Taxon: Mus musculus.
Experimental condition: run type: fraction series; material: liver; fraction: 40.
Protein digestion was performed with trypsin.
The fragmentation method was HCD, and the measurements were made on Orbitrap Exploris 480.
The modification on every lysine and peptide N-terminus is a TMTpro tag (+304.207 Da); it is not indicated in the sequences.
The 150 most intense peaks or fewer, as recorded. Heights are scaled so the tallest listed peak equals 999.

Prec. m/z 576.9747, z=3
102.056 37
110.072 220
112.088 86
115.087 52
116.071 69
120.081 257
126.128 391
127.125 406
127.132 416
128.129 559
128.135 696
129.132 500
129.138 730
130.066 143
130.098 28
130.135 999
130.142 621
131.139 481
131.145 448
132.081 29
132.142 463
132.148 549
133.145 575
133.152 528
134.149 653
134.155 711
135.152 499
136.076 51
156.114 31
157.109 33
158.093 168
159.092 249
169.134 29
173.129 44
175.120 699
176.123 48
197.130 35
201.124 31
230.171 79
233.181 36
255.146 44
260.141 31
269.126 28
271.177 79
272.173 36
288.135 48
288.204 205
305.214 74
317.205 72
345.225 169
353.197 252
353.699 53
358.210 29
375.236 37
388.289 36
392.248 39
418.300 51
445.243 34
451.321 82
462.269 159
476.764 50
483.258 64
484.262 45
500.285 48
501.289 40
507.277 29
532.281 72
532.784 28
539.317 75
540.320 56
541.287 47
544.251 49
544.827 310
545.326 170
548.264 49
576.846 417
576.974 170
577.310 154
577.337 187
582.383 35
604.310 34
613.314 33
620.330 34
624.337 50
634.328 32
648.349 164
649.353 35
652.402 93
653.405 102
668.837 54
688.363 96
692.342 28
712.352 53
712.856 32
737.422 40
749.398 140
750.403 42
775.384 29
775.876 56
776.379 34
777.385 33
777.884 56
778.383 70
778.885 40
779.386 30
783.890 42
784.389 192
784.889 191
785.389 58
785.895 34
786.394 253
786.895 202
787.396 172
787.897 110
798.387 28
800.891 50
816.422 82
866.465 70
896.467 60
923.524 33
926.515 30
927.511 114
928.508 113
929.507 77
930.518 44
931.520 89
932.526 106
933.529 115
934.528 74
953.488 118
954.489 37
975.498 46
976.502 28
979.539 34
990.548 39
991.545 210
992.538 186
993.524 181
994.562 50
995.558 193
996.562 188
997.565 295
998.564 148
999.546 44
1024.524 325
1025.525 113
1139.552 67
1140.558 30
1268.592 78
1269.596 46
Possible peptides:
  REDAGFTWSSLR (almost certain)
PTMs: only the fixed ones; Calculated mass: 1727.8916 Da; Error: +6.2 ppm; From protein: Lactotransferrin (Ltf, P08071); Protein positions: 459-470; Measured neutral mass: 1727.902 Da; Residues whose order the peaks leave open: none
Peak assignments: 175.120 -> y1, 288.204 -> y2, 375.236 -> y3, 462.269 -> y4, 648.349 -> y5, 749.398 -> y6, 896.467 -> y7, 953.488 -> y8, 1024.524 -> y9, 1139.552 -> y10, 1268.592 -> y11, 353.197 -> b3++, 541.287 -> b7++, 634.328 -> b8++, 157.109 -> y1-H2O, 158.093 -> y1-NH3, 271.177 -> y2-NH3, 358.210 -> y3-NH3, 445.243 -> y4-NH3, 688.363 -> b3-NH3, 816.422 -> b5-NH3, 532.281 -> b7-H2O++, 668.837 -> b9-H2O++, 712.352 -> b10-H2O++, 576.974 -> p+++, 173.129 -> int. SL-CO, 201.124 -> int. SL, 260.141 -> int. TW-CO, 288.135 -> int. TW, 102.056 -> imm E, 112.088 -> imm R-NH3, 120.081 -> imm F, 159.092 -> imm W, 305.214 -> intact tag, 126.128 -> tag reporter, 127.125 -> tag reporter, 127.132 -> tag reporter, 128.129 -> tag reporter, 128.135 -> tag reporter, 129.132 -> tag reporter, 129.138 -> tag reporter, 130.135 -> tag reporter, 130.142 -> tag reporter, 131.139 -> tag reporter, 131.145 -> tag reporter, 132.142 -> tag reporter, 132.148 -> tag reporter, 133.145 -> tag reporter, 133.152 -> tag reporter, 134.149 -> tag reporter, 134.155 -> tag reporter, 135.152 -> tag reporter, 176.123 -> y1 isotope, 353.699 -> b3++ isotope, 532.784 -> b7-H2O++ isotope, 577.310 -> p+++ isotope, 649.353 -> y5 isotope, 712.856 -> b10-H2O++ isotope, 750.403 -> y6 isotope, 954.489 -> y8 isotope, 1025.525 -> y9 isotope, 1140.558 -> y10 isotope, 1269.596 -> y11 isotope